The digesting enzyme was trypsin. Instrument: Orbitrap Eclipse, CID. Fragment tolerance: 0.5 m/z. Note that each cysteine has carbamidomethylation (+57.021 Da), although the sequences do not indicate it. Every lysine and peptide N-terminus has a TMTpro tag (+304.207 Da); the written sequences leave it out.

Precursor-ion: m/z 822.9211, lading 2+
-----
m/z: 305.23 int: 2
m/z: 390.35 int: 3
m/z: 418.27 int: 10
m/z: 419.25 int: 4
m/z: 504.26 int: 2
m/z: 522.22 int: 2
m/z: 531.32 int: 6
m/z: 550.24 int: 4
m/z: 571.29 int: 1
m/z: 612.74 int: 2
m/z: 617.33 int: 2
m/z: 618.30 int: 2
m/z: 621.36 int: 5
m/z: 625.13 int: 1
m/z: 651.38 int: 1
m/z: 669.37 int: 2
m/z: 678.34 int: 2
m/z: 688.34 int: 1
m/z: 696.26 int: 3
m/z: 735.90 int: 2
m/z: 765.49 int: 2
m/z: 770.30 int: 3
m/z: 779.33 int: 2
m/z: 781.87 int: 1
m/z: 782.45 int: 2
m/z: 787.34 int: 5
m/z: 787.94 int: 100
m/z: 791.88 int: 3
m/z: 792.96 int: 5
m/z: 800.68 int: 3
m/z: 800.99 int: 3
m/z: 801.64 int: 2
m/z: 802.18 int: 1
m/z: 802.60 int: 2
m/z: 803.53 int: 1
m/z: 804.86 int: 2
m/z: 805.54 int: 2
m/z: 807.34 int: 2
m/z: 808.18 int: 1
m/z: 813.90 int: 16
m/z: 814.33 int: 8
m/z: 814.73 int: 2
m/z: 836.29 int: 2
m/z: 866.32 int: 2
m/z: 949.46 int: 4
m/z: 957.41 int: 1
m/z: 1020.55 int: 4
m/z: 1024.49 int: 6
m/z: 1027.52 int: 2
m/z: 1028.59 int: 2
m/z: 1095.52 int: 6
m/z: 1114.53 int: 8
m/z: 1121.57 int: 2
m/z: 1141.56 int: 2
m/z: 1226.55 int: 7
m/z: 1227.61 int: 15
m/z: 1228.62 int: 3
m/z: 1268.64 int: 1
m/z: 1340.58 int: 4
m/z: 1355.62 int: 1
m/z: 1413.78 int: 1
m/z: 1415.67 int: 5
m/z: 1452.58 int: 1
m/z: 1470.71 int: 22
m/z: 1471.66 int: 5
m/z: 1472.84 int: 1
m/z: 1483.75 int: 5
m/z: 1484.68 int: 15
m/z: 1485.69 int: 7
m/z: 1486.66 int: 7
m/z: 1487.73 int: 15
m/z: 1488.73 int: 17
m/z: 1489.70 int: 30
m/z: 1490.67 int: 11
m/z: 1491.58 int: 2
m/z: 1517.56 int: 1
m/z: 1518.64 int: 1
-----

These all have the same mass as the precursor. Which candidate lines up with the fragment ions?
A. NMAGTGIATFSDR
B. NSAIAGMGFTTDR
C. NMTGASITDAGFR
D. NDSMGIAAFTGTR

Answer: A
The counts of b and y ions that match are 18 for A, 6 for B, 9 for C and 7 for D.

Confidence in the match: 99%
Fragment ions: 696.26 -> y6, 866.32 -> y8 +GI, 1024.49 -> y10 +GT, 1095.52 -> y11 +A, 1226.55 -> y12 +M, 419.25 -> b1 +N, 550.24 -> b2 +M, 621.36 -> b3 +A, 779.33 -> b5 +GT, 1020.55 -> b8 +GIA, 1121.57 -> b9 +T, 1268.64 -> b10 +F, 1470.71 -> b12 +SD, 813.90 -> precursor-H2O++, 1471.66 -> b12 iso1